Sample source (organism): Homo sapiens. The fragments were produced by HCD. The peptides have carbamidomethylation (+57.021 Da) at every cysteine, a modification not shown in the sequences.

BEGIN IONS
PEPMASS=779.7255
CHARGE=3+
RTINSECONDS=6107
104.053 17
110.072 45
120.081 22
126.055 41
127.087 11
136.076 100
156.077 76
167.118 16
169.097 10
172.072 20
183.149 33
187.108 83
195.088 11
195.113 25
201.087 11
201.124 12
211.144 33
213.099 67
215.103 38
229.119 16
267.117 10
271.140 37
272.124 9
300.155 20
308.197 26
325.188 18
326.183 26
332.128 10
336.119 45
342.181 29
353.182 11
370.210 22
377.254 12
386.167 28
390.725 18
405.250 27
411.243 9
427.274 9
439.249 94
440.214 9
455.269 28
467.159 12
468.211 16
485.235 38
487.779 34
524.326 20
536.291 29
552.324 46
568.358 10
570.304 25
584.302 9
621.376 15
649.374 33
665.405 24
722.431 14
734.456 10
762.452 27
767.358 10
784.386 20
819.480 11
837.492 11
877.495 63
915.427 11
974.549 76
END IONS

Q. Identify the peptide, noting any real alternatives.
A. DVGNVVEAMYGDLPPPIMLIGH (0.99)

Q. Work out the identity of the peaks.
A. 156.077 (y1) | 213.099 (y2) | 326.183 (y3) | 570.304 (y5) | 390.725 (y7++) | 877.495 (y8) | 439.249 (y8++) | 974.549 (y9) | 487.779 (y9++) | 215.103 (b2) | 272.124 (b3) | 386.167 (b4) | 485.235 (b5) | 584.302 (b6) | 784.386 (b8) | 915.427 (b9) | 195.088 (y2-H2O) | 468.211 (b5-NH3) | 767.358 (b8-NH3) | 187.108 (a2) | 167.118 (internal-PP-CO) | 172.072 (internal-GN) | 183.149 (internal-LP-CO) | 195.113 (internal-PP) | 201.087 (internal-EA) | 201.124 (internal-VE-CO) | 211.144 (internal-LP) | 229.119 (internal-VE) | 271.140 (internal-VGN) | 300.155 (internal-VEA) | 308.197 (internal-LPP) | 332.128 (internal-EAM) | 336.119 (internal-YGD) | 370.210 (internal-VGNV) | 405.250 (internal-LPPP) | 455.269 (internal-PIML) | 467.159 (internal-MYGD) | 536.291 (internal-PPPIM) | 552.324 (internal-PPIML) | 649.374 (internal-PPPIML) | 665.405 (internal-PPIMLI) | 104.053 (immonium M) | 110.072 (immonium H) | 136.076 (immonium Y)

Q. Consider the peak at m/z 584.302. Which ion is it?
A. The peak at m/z 584.302 is b6: the first 6 residues (DVGNVV), charge 1+.

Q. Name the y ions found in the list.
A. y1, y2, y3, y5, y7, y8 and y9.

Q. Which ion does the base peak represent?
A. It is immonium Y at m/z 136.076: the immonium ion of tyrosine.

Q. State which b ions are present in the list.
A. b2, b3, b4, b5, b6, b8 and b9.